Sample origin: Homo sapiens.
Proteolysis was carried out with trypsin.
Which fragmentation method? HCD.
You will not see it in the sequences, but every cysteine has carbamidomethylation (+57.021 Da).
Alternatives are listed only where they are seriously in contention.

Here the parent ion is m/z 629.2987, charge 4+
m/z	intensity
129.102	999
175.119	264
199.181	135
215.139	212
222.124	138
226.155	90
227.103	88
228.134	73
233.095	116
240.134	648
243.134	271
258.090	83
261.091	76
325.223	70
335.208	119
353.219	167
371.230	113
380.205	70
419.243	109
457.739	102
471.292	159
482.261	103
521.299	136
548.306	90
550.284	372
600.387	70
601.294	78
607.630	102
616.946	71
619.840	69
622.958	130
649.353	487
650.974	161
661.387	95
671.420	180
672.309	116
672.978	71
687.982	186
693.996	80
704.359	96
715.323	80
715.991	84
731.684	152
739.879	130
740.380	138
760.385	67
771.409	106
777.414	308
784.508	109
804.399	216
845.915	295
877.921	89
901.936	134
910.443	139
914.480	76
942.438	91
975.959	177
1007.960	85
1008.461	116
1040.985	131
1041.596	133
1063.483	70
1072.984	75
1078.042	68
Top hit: EKLEMEM[+15.9949]EAARHEHQVMLMR, probability 0.98
Molecular formula: C103H172N32O33S4; Bonds covered: 13 of 19; Order not shown by the fragments: E1-L3, A10-E13, L18-M19
Fragment annotation: y(1) (175.119), b(2)-H2O (240.134), b(3)-H2O (353.219), b(3) (371.230), y(3) (419.243), y(7)²⁺ (457.739), b(4)-H2O (482.261), y(4) (550.284), y(5) (649.353), y(16)³⁺ (672.309), y(11)²⁺ (704.359), y(17)³⁺ (715.323), y(12)²⁺ (739.879), y(12)²⁺ M+1 (740.380), y(6)-NH3 (760.385), y(6) (777.414), y(13)²⁺ (804.399), y(14)-CH4SO²⁺ (845.915), y(14)²⁺ (877.921), y(15)-CH4SO²⁺ (910.443), y(7) (914.480), y(15)²⁺ (942.438), y(16)-CH4SO²⁺ (975.959), y(16)²⁺ (1007.960), y(16)²⁺ M+1 (1008.461), y(17)-H2O²⁺ (1063.483)